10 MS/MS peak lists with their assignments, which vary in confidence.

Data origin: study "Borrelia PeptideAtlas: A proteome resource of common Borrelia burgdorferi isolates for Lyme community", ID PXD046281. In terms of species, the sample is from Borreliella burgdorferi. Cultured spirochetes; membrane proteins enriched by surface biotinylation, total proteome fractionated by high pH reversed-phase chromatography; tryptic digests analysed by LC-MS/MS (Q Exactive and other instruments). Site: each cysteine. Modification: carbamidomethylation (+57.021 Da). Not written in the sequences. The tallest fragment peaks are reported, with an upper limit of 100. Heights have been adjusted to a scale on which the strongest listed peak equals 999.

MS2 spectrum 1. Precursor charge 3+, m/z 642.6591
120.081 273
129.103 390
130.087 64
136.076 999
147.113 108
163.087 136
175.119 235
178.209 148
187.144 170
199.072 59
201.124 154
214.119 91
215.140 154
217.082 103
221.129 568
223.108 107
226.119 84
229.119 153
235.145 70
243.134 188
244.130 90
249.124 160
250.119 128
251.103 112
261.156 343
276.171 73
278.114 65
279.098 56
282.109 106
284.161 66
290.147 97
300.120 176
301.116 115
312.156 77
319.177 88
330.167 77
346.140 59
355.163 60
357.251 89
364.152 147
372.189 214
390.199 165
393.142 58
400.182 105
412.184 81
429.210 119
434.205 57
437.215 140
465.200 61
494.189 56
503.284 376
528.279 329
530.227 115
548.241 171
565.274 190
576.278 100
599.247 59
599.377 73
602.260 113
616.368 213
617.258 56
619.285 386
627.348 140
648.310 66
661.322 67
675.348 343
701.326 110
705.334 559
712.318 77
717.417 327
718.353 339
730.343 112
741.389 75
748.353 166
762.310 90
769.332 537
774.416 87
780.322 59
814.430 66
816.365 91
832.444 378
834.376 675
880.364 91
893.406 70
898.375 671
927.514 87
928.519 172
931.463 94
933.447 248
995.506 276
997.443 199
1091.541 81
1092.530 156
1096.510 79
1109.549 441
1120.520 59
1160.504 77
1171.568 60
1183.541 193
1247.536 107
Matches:
  [+42.0106]-FKDGQ[+0.9840]VVNYDTLLENK (90%)
Chemical formula: C86H132N20O30 | Calculated mass: 1924.9418 Da | Measured neutral mass: 1924.955 Da
Peak labels: 147.113 is y1 | 261.156 is y2 | 390.199 is y3 | 503.284 is y4 | 616.368 is y5 | 717.417 is y6 | 832.444 is y7 | 995.506 is y8 | 1109.549 is y9 | 931.463 is b8 | 129.103 is y1-H2O | 130.087 is y1-NH3 | 244.130 is y2-NH3 | 372.189 is y3-H2O | 814.430 is y7-H2O | 1091.541 is y9-H2O | 1092.530 is y9-NH3 | 312.156 is int(DTL-H2O) | 330.167 is int(DTL) | 393.142 is int(NYD) | 494.189 is int(NYDT) | 120.081 is F immonium | 136.076 is Y immonium

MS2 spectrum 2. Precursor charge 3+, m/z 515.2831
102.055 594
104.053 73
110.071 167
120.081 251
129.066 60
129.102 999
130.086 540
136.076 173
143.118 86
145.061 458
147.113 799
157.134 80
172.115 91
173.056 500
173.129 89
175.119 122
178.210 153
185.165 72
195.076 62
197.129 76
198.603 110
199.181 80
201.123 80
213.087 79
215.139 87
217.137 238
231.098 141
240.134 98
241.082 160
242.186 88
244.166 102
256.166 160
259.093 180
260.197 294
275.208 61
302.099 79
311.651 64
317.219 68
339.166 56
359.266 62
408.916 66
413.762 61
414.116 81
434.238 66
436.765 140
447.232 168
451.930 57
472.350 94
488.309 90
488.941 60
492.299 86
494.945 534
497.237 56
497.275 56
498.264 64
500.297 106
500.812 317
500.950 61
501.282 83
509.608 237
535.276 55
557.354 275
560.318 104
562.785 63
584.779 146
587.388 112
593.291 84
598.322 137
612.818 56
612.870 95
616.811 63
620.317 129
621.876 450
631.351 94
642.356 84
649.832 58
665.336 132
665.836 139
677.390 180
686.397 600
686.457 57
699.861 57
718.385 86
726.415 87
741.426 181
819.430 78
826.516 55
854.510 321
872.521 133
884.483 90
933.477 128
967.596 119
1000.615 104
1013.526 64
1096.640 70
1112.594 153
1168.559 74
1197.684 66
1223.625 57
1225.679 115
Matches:
  [+42.0106]-EEEIKLRDEVLK isolated at M+1 (99%)
Chemical formula: C67H115N17O24 | Calculated mass: 1541.8301 Da | Measured neutral mass: 1542.827 Da (M+1 peak)
Peak labels: 147.113 is y1 | 260.197 is y2 | 359.266 is y3 | 488.309 is y4 | 872.521 is y7 | 436.765 is y7++ | 1000.615 is y8 | 500.812 is y8++ | 557.354 is y9++ | 621.876 is y10++ | 686.397 is y11++ | 129.102 is y1-H2O | 130.086 is y1-NH3 | 242.186 is y2-H2O | 741.426 is y6-H2O | 854.510 is y7-H2O | 492.299 is y8-NH3++ | 612.870 is y10-H2O++ | 677.390 is y11-H2O++ | 102.055 is E immonium

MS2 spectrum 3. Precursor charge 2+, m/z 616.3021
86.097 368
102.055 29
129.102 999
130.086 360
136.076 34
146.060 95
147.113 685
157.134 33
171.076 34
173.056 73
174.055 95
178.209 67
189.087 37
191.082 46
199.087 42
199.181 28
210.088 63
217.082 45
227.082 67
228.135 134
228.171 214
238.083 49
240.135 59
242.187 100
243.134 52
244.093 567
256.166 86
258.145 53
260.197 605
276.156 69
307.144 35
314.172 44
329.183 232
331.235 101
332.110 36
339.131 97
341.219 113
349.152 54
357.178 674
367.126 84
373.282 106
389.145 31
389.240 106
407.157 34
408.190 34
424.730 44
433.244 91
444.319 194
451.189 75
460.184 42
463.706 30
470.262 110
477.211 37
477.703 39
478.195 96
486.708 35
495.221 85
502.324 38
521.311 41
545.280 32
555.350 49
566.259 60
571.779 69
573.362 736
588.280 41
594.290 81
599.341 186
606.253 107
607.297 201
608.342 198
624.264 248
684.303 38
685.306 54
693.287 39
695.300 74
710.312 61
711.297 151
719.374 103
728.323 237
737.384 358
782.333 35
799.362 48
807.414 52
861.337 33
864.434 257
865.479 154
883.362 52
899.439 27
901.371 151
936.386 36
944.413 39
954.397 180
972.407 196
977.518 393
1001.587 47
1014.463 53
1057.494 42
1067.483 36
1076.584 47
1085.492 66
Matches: no confident match
Measured neutral mass: 1230.590 Da

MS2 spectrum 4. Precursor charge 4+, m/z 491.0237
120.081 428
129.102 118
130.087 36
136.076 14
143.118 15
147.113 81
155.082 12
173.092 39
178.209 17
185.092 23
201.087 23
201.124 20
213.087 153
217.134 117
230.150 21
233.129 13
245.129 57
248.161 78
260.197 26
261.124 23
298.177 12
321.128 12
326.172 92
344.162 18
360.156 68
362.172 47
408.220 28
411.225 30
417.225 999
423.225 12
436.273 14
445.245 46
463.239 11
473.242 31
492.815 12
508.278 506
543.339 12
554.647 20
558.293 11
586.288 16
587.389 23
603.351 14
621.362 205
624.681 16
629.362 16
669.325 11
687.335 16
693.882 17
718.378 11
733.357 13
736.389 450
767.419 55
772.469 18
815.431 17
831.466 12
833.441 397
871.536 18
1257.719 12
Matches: not identified
Measured neutral mass: 1960.066 Da

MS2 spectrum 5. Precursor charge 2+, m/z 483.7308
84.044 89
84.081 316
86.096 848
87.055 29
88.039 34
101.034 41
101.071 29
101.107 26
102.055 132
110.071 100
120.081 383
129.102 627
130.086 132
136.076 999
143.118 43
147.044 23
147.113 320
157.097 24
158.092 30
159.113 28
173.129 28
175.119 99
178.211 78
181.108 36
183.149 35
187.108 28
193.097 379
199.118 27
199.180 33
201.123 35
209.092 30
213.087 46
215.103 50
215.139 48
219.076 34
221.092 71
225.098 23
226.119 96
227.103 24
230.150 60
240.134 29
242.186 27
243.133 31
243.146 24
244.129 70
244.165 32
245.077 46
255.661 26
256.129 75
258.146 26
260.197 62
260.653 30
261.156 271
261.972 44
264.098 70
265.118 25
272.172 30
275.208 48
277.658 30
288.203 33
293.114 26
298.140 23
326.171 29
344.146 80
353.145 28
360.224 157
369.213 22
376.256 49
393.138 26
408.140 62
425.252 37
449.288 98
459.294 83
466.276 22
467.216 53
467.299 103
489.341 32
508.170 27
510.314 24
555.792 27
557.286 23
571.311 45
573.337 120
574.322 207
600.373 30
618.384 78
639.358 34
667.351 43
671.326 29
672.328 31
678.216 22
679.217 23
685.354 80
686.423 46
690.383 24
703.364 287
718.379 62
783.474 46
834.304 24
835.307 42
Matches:
  [+42.0106]-GYEDVVNK isolated at M+1 (90%)
Chemical formula: C42H64N10O16 | Calculated mass: 964.4502 Da | Measured neutral mass: 965.447 Da (M+1 peak)
Peak labels: 147.113 is y1 | 261.156 is y2 | 360.224 is y3 | 459.294 is y4 | 230.150 is y4++ | 574.322 is y5 | 703.364 is y6 | 129.102 is y1-H2O | 130.086 is y1-NH3 | 243.146 is y2-H2O | 244.129 is y2-NH3 | 685.354 is y6-H2O | 344.146 is int(EDV) | 408.140 is int(YED) | 84.044 is E-H2O immonium | 84.081 is K-NH3 immonium | 87.055 is N immonium | 88.039 is D immonium | 101.107 is K immonium | 102.055 is E immonium | 136.076 is Y immonium

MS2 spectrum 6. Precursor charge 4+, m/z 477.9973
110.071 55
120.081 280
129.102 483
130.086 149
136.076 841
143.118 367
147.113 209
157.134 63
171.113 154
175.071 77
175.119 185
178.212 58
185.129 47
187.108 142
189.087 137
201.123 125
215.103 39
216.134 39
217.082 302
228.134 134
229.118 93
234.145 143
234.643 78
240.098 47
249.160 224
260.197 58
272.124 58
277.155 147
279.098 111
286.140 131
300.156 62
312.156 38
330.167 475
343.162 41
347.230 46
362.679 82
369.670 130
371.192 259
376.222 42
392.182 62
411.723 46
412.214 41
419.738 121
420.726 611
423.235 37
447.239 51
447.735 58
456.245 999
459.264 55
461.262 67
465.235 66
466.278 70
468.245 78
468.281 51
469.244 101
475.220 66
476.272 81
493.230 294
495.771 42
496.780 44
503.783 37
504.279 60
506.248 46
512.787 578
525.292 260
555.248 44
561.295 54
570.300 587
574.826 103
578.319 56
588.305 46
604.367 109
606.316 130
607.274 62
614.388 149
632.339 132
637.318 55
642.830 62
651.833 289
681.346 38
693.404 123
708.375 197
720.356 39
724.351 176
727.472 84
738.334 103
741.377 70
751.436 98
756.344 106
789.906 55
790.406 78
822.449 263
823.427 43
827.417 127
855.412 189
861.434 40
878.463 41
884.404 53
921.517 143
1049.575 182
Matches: none found
Measured neutral mass: 1907.960 Da

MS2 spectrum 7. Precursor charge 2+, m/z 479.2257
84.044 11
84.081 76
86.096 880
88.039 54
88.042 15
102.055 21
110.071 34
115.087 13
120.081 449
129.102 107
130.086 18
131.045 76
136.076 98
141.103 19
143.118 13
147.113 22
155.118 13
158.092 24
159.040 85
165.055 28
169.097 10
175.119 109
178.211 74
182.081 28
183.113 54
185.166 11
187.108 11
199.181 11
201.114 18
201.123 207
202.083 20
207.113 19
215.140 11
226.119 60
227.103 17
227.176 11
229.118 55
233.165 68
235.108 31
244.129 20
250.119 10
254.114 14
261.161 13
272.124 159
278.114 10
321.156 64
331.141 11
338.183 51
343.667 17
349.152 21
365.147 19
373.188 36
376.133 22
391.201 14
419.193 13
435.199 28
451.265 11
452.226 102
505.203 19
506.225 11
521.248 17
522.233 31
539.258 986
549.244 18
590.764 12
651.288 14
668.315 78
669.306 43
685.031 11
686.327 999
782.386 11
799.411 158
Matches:
  [+42.0106]-DLFSNYR isolated at M+1 (90%)
Chemical formula: C43H61N11O14 | Calculated mass: 955.4399 Da | Measured neutral mass: 956.437 Da (M+1 peak)
Peak labels: 175.119 is y1 | 338.183 is y2 | 452.226 is y3 | 539.258 is y4 | 686.327 is y5 | 343.667 is y5++ | 799.411 is y6 | 158.092 is y1-NH3 | 321.156 is y2-NH3 | 435.199 is y3-NH3 | 521.248 is y4-H2O | 522.233 is y4-NH3 | 668.315 is y5-H2O | 669.306 is y5-NH3 | 782.386 is y6-NH3 | 391.201 is y6-H2O++ | 202.083 is int(SN) | 207.113 is int(FS-CO) | 233.165 is int(LF-CO) | 235.108 is int(FS) | 250.119 is int(NY-CO) | 261.161 is int(LF) | 278.114 is int(NY) | 331.141 is int(FSN-H2O) | 349.152 is int(FSN) | 365.147 is int(SNY) | 86.096 is L/I immonium | 88.039 is D immonium | 120.081 is F immonium | 136.076 is Y immonium

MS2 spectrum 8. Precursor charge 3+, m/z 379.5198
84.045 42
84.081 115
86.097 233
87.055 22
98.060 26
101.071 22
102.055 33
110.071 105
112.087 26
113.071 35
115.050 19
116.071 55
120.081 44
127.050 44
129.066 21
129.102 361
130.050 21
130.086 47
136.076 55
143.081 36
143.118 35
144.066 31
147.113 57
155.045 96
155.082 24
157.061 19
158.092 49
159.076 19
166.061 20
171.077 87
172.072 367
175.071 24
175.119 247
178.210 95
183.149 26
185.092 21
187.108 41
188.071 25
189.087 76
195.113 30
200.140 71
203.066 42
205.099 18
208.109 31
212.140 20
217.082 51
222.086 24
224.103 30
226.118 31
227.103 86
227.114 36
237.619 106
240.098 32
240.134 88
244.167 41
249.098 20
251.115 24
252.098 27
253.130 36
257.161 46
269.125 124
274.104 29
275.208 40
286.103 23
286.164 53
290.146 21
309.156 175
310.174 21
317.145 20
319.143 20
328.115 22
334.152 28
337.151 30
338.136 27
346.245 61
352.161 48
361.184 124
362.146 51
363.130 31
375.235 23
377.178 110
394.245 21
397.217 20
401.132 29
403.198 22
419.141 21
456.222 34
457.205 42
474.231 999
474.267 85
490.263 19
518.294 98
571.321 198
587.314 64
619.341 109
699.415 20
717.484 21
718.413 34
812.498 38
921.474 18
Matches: unknown
Measured neutral mass: 1135.538 Da

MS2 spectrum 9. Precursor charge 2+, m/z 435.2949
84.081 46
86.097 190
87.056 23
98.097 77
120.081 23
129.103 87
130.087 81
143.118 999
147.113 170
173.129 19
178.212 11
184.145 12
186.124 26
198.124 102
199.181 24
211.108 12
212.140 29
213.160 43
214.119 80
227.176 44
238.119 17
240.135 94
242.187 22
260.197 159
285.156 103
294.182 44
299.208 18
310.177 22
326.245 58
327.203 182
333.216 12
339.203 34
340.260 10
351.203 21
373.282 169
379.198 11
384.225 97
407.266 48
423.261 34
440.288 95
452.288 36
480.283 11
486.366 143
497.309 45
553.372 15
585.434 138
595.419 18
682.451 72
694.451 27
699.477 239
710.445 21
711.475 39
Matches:
  [+42.0106]-KVNLLLK (85%)
  [+42.0106]-KNVLLLK (15%)
Chemical formula: C41H76N10O10 | Calculated mass: 868.5746 Da | Measured neutral mass: 868.575 Da
Peak labels for the first candidate: 147.113 is y1 | 260.197 is y2 | 373.282 is y3 | 486.366 is y4 | 699.477 is y6 | 384.225 is b3 | 497.309 is b4 | 129.103 is y1-H2O | 130.087 is y1-NH3 | 682.451 is y6-NH3 | 480.283 is b4-NH3 | 143.118 is a1 | 242.187 is a2 | 186.124 is int(VN-CO) | 199.181 is int(LL-CO) | 214.119 is int(VN) | 227.176 is int(LL) | 327.203 is int(VNL) | 340.260 is int(LLL) | 440.288 is int(VNLL) | 84.081 is K-NH3 immonium | 86.097 is L/I immonium | 87.056 is N immonium

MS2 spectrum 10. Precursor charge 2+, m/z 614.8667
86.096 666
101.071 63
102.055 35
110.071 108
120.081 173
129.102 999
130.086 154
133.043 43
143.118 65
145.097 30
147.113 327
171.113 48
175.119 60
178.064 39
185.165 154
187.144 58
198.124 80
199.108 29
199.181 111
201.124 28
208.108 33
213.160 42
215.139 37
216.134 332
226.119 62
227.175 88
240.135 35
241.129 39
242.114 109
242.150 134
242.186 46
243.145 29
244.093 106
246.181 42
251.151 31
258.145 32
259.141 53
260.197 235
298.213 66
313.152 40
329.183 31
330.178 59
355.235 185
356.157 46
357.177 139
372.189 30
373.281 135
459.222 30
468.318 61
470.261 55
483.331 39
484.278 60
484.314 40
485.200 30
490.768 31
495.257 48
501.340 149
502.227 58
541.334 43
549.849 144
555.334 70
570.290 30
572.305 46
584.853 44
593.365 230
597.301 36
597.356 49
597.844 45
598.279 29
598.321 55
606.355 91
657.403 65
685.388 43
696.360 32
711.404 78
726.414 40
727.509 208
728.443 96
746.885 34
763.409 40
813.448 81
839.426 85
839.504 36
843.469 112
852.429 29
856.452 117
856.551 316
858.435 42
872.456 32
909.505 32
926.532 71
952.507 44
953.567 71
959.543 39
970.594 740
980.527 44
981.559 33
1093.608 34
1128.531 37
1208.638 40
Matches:
  [+42.0106]-SKNEIIQIIK isolated at M+1 (85%)
  [+42.0106]-SKN[+0.9840]EIIQIIK (5%)
Chemical formula: C55H98N14O17 | Calculated mass: 1226.7234 Da | Measured neutral mass: 1227.719 Da (M+1 peak)
Peak labels for the first candidate: 147.113 is y1 | 260.197 is y2 | 373.281 is y3 | 501.340 is y4 | 727.509 is y6 | 856.551 is y7 | 970.594 is y8 | 549.849 is y9++ | 258.145 is b2 | 372.189 is b3 | 129.102 is y1-H2O | 130.086 is y1-NH3 | 242.186 is y2-H2O | 483.331 is y4-H2O | 484.314 is y4-NH3 | 953.567 is y8-NH3 | 240.135 is b2-H2O | 102.055 is a1 | 355.235 is int(IIQ) | 357.177 is int(NEI) | 468.318 is int(IIQI) | 470.261 is int(NEII) | 484.278 is int(EIIQ) | 86.096 is L/I immonium | 101.071 is Q immonium